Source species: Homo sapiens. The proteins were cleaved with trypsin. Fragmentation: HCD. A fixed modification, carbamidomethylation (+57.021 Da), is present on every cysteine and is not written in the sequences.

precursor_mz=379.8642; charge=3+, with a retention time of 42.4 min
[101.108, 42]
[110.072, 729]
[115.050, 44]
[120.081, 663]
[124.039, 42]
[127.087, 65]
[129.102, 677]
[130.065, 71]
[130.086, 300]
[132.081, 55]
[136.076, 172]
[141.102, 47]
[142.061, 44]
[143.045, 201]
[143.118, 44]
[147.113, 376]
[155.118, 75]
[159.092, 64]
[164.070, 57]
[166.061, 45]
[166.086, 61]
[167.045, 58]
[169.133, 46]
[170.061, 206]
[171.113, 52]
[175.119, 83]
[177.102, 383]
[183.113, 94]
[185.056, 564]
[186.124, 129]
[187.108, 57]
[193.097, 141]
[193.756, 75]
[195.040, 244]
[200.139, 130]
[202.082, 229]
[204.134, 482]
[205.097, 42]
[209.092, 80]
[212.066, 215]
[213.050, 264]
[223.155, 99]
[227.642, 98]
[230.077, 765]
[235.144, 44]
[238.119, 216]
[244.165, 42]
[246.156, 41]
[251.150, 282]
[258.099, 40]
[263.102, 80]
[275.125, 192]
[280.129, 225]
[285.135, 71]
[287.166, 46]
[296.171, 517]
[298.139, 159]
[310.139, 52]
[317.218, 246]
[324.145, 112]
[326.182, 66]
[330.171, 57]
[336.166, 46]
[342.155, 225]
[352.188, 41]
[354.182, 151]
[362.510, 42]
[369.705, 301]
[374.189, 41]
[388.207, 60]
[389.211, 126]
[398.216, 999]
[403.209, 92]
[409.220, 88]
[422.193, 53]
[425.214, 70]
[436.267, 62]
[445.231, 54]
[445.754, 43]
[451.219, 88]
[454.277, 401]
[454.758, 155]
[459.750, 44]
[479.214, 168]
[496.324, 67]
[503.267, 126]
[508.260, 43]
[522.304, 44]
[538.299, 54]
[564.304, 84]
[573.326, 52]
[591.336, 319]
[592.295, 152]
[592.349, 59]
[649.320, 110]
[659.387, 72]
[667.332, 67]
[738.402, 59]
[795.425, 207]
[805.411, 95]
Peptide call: DNIGFHHLGK
Estimated confidence: 99%
PTMs: none; Mass error: -1.7 ppm; Matched intensity: 64%; Source protein: Matrix extracellular phosphoglycoprotein (MEPE, Q9NQ76); Order taken from the database: D1-N2
Ions assigned:
  101.108 K immonium
  110.072 H immonium
  120.081 F immonium
  129.102 y1-H2O+
  130.086 y1-NH3+
  143.118 int. IG-CO
  147.113 y1+
  171.113 int. IG
  177.102 int. GF-CO
  186.124 y2-H2O+
  187.108 y2-NH3+
  202.082 a2+
  204.134 y2+
  205.097 int. GF
  212.066 b2-H2O+
  213.050 b2-NH3+
  223.155 int. HL-CO
  227.642 y4++
  230.077 b2+
  251.150 int. HL
  275.125 int. HH
  285.135 int. FH
  296.171 y5++
  317.218 y3+
  342.155 int. GFH
  369.705 y6++
  374.189 precursor-NH3+++
  388.207 int. HHL
  398.216 y7++
  422.193 int. FHH
  436.267 y4-H2O+
  445.231 int. HHLG
  454.277 y4+
  454.758 y8++
  479.214 int. GFHH
  503.267 y9-NH3++
  591.336 y5+
  738.402 y6+
  795.425 y7+